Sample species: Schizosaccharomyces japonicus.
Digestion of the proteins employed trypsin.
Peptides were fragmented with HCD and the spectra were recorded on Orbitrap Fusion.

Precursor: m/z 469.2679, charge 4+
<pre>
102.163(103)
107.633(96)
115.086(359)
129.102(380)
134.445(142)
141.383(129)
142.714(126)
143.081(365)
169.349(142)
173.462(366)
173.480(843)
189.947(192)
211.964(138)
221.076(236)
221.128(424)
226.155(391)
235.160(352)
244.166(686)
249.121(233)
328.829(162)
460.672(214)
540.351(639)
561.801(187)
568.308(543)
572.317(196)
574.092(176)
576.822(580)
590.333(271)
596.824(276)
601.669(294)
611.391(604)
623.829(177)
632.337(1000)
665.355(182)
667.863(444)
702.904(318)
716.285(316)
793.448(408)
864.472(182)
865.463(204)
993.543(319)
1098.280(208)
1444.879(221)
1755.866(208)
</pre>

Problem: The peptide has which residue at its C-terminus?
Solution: K (lysine).

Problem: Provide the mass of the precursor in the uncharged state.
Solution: 1873.042 Da, calculated as (m/z − 1.00728) × 4.

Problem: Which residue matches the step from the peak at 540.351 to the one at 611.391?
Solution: Gap 71.040: alanine (A), residue mass 71.037.

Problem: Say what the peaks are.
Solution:
115.086,a2
129.102,y1-18
143.081,b2
226.155,y2-18
235.160,y4^2
244.166,y2
540.351,y5
568.308,b6
601.669,y18^3
611.391,y6
623.829,b13-17^2
632.337,b13^2
667.863,b14^2
793.448,b8
864.472,b18^2
993.543,y10-17

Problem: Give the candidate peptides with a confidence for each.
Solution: AAAEKPKPAAAEQAAPKPK
Confidence: 0.99
Alternative assignments: none found

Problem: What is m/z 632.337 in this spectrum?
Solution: m/z 632.337 is labelled b13^2, which refers to the first 13 residues (AAAEKPKPAAAEQ), charge 2+.